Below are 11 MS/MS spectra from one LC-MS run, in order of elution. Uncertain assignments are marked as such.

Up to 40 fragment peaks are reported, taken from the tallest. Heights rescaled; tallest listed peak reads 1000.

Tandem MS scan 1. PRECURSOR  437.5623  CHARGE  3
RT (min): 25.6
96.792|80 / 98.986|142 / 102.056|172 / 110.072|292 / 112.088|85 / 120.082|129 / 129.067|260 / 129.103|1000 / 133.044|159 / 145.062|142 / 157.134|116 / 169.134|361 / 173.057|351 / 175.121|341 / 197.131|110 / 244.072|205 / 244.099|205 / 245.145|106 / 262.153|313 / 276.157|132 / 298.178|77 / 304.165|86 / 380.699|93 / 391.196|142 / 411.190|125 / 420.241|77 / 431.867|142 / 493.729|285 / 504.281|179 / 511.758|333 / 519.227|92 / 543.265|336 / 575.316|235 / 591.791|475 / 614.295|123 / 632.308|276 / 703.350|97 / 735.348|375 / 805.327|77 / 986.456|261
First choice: KPVGGHC[Carbamidomethyl]ALESR
P(correct): 99%
Elemental formula: C54H91N19O17S
Precursor mass error: +6.8 ppm
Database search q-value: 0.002
Peptide ends: one end was not made by the enzyme
Fragment matches: 102.056 (imm. E) | 110.072 (imm. H) | 112.088 (imm. R-NH3) | 133.044 (imm. C(cam)) | 175.121 (y1) | 262.153 (y2) | 391.196 (y3) | 493.729 (y9++) | 504.281 (y4) | 543.265 (y10++) | 575.316 (y5) | 591.791 (y11++) | 735.348 (y6) | 986.456 (y9)

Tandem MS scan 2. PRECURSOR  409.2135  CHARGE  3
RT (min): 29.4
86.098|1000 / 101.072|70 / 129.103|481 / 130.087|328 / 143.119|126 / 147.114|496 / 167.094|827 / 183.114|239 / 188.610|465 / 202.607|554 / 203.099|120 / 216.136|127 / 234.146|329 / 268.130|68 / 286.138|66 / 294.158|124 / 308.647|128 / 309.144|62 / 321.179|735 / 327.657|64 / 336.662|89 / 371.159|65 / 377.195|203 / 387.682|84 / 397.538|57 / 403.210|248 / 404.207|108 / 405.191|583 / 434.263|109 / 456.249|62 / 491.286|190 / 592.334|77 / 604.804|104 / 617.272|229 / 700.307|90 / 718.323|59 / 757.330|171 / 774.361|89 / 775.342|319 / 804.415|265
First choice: QVH[Carbamidomethyl]PDTGISSK
P(correct): 60%
Alternative assignments: [Carbamidomethyl]-QVHPDTGISSK [10%]
The peaks do not settle the modification site.
Fragment matches for the leading candidate: 86.098 (imm. L/I) | 101.072 (a1) | 129.103 (y1-H2O) | 130.087 (y1-NH3) | 147.114 (y1) | 202.607 (b3-H2O++) | 203.099 (b3-NH3++) | 216.136 (y2-H2O) | 234.146 (y2) | 294.158 (int(VH[Carbamidomethyl])) | 308.647 (b5-H2O++) | 321.179 (y3) | 371.159 (int(PDTG)) | 387.682 (b7-H2O++) | 403.210 (precursor-H2O+++) | 404.207 (b3-H2O) | 405.191 (b3-NH3) | 434.263 (y4) | 491.286 (y5) | 592.334 (y6) | 617.272 (b5-NH3) | 718.323 (b6-NH3) | 774.361 (b7-H2O) | 775.342 (b7-NH3) | 804.415 (y8)

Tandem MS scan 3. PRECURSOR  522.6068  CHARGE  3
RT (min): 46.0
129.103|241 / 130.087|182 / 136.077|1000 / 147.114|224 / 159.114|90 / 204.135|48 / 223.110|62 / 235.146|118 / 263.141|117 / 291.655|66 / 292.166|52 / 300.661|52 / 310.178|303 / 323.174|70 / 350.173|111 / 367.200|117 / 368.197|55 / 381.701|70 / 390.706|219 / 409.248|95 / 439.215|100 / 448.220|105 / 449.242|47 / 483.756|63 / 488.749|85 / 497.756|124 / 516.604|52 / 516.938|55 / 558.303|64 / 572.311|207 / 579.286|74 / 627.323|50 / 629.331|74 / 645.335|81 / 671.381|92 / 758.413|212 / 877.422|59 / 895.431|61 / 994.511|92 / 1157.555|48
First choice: [Carbamidomethyl]-SRKESYSVYVYK
P(correct): 55%
Alternative assignments: SRK[Carbamidomethyl]ESYSVYVYK [10%]
The peaks do not settle the modification site.
Fragment matches for the leading candidate: 129.103 (y1-H2O) | 130.087 (y1-NH3) | 136.077 (imm. Y) | 147.114 (y1) | 235.146 (int(VY-CO)) | 263.141 (int(VY)) | 292.166 (y2-H2O) | 310.178 (y2) | 323.174 (b5++) | 350.173 (int(YSV)) | 409.248 (y3) | 439.215 (b7-H2O++) | 448.220 (b7++) | 449.242 (int(SVYV)) | 488.749 (b8-H2O++) | 497.756 (b8++) | 516.604 (precursor-H2O+++) | 516.938 (precursor-H2O+++ iso1) | 558.303 (b4) | 572.311 (y4) | 579.286 (b9++) | 627.323 (b5-H2O) | 645.335 (b5) | 671.381 (y5) | 758.413 (y6) | 877.422 (b7-H2O) | 895.431 (b7) | 994.511 (b8)

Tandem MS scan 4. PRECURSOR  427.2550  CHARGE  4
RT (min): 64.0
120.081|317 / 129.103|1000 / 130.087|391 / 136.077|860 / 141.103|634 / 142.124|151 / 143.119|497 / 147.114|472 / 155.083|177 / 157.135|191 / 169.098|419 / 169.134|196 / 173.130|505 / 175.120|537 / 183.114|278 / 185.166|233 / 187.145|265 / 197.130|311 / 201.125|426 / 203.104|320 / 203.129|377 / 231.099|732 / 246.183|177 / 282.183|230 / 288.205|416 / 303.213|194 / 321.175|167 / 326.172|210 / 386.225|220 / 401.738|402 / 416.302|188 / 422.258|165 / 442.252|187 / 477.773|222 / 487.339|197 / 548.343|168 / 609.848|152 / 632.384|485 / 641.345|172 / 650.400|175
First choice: LTEVPALVH[Carbamidomethyl]KDTVVK
P(correct): 20%
Alternative assignments: LTEVPALVHK[Carbamidomethyl]DTVVK [15%]
The peaks do not settle the modification site.
Fragment matches for the leading candidate: 129.103 (y1-H2O) | 130.087 (y1-NH3) | 147.114 (y1) | 173.130 (y3++) | 187.145 (a2) | 197.130 (b2-H2O) | 246.183 (y2) | 282.183 (int(PAL)) | 326.172 (b3-H2O) | 442.252 (y7++) | 548.343 (y9++) | 632.384 (y11++)

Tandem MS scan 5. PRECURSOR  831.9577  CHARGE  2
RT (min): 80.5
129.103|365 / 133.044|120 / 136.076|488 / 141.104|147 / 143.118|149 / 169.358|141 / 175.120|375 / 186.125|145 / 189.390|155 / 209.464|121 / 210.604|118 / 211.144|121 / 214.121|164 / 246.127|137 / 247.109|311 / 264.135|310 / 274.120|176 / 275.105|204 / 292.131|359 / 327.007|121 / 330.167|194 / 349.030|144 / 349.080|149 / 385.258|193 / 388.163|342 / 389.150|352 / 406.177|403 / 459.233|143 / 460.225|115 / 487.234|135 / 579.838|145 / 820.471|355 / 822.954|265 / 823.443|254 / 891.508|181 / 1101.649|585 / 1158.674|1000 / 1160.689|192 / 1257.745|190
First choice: QYNVGPLASK[Carbamidomethyl]YPLR
P(correct): 70%
Fragment matches: 136.076 (imm. Y) | 175.120 (y1) | 186.125 (int(NV-CO)) | 211.144 (int(PL)) | 214.121 (int(NV)) | 264.135 (a2) | 274.120 (b2-H2O) | 275.105 (b2-NH3) | 292.131 (b2) | 385.258 (y3) | 388.163 (b3-H2O) | 389.150 (b3-NH3) | 406.177 (b3) | 487.234 (b4-H2O) | 579.838 (y10++) | 820.471 (y6) | 822.954 (precursor-H2O++) | 823.443 (precursor-NH3++) | 891.508 (y7) | 1101.649 (y9) | 1158.674 (y10) | 1257.745 (y11)

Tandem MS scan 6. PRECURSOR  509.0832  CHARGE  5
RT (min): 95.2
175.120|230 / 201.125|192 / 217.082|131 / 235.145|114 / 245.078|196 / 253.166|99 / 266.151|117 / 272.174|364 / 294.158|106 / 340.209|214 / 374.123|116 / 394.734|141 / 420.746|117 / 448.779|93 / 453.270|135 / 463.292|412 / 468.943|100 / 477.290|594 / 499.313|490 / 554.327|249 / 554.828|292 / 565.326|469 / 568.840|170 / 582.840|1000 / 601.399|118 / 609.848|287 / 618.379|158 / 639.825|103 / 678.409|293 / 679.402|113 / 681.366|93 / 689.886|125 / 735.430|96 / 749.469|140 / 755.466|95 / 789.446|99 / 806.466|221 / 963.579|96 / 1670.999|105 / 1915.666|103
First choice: [Carbamidomethyl]-LRPRPYLPNVDEEVQIGHVPR
P(correct): 40%
Fragment matches: 175.120 (y1) | 217.082 (int(DE-CO)) | 245.078 (int(DE)) | 272.174 (y2) | 294.158 (int(GHV)) | 374.123 (int(DEE)) | 420.746 (b6++) | 453.270 (y8++) | 477.290 (b7++) | 565.326 (y5) | 582.840 (b9++) | 639.825 (y11++) | 678.409 (y6) | 681.366 (b11-NH3++) | 689.886 (b11++) | 789.446 (y7-NH3) | 806.466 (y7)

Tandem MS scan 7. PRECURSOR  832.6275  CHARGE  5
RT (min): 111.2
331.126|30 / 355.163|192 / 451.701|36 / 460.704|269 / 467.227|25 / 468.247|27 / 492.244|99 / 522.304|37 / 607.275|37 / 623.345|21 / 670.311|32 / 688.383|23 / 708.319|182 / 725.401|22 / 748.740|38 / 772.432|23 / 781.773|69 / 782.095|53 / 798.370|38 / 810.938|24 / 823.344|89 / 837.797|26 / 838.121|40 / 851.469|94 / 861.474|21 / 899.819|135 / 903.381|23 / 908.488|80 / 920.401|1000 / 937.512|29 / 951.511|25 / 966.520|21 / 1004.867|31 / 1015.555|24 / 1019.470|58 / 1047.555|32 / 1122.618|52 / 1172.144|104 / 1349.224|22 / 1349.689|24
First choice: not identified

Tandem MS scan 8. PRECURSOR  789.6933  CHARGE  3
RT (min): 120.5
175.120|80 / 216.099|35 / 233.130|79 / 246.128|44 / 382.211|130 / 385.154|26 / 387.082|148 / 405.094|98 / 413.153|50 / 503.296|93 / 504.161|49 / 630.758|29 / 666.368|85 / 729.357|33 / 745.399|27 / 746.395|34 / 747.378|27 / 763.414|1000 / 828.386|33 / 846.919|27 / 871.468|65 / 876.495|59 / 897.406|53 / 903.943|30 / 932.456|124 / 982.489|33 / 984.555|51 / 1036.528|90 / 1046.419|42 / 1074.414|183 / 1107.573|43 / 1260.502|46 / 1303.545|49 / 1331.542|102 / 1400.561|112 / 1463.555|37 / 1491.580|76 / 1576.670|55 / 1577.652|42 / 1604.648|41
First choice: C[Pyro-carbamidomethyl]TC[Carbamidomethyl]VGNGRGEWAC[Carbamidomethyl]IPYSQLR
P(correct): 75%
Fragment matches: 175.120 (y1) | 216.099 (int(SQ)) | 382.211 (y6++) | 387.082 (b3-H2O) | 405.094 (b3) | 503.296 (y4) | 504.161 (b4) | 630.758 (b11++) | 666.368 (y5) | 745.399 (y6-H2O) | 746.395 (y6-NH3) | 763.414 (y6) | 846.919 (y14++) | 876.495 (y7) | 903.943 (y15++) | 932.456 (y16++) | 1036.528 (y8) | 1046.419 (a10) | 1074.414 (b10) | 1107.573 (y9) | 1260.502 (b11) | 1303.545 (a12) | 1331.542 (b12) | 1491.580 (b13) | 1604.648 (b14)

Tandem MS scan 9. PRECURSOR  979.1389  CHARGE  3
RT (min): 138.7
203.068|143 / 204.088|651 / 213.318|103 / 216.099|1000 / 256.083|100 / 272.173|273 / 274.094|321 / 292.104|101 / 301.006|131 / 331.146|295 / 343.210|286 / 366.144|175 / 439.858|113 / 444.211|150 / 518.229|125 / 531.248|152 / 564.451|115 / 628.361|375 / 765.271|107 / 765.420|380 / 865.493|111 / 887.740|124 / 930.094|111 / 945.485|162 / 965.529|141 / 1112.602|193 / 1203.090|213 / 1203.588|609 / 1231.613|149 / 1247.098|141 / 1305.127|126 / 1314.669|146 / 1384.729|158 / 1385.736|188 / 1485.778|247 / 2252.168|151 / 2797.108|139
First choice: [Carbamidomethyl]-TGLDSPTGFDSSDITANSFTVHWVAPR
P(correct): 40%
Fragment matches: 203.068 (int(DS)) | 216.099 (b2) | 272.173 (y2) | 343.210 (y3) | 444.211 (b4) | 518.229 (int(PTGFD)) | 531.248 (b5) | 628.361 (y5) | 765.420 (y6) | 965.529 (y8) | 1112.602 (y9) | 1203.090 (y22++) | 1384.729 (y12) | 1385.736 (y12 iso1) | 1485.778 (y13)

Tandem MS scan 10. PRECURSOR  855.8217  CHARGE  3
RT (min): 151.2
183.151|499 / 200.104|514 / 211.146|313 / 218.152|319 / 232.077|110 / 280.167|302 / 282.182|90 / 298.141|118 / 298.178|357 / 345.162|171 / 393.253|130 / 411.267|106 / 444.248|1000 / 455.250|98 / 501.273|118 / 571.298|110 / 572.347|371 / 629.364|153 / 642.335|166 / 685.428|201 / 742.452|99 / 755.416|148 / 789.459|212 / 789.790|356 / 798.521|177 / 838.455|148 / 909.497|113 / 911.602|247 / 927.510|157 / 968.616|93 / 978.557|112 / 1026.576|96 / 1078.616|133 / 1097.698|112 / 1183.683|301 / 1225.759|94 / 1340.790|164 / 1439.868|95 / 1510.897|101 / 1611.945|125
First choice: unassigned

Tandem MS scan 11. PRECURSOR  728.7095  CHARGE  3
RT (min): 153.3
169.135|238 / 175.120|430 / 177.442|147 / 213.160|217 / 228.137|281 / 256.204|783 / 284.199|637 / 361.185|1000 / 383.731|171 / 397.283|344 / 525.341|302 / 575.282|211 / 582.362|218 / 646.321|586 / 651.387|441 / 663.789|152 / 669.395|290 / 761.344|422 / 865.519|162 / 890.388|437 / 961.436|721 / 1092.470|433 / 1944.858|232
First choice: [Carbamidomethyl]-IILQGSPVVQMAEDAVDGER
P(correct): 70%
Fragment matches: 175.120 (y1) | 228.137 (int(VQ)) | 256.204 (a2) | 284.199 (b2) | 361.185 (y3) | 397.283 (b3) | 525.341 (b4) | 575.282 (y5) | 582.362 (b5) | 646.321 (y6) | 651.387 (b6-H2O) | 669.395 (b6) | 761.344 (y7) | 865.519 (b8) | 890.388 (y8) | 961.436 (y9) | 1092.470 (y10)

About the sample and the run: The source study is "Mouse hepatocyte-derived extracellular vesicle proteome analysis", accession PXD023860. The sample was prepared from Mus musculus. Study of the proteome of extracellular vesicles released by wild-type mouse AML12 hepatocytes, examining fibronectin (FN1) as an EV constituent. EVs were purified from serum-free conditioned medium by differential ultracentrifugation and analysed by shotgun proteomics; no comparison groups are present in the deposited runs. Sample details: strain: AML12; material: extracellular vesicles from hepatocyte conditioned medium; genotype: wild type; medium: serum-free medium; time: 48 h conditioning; extract: ultracentrifugation EV pellet. Proteolysis: trypsin. Acquisition was done on Q Exactive.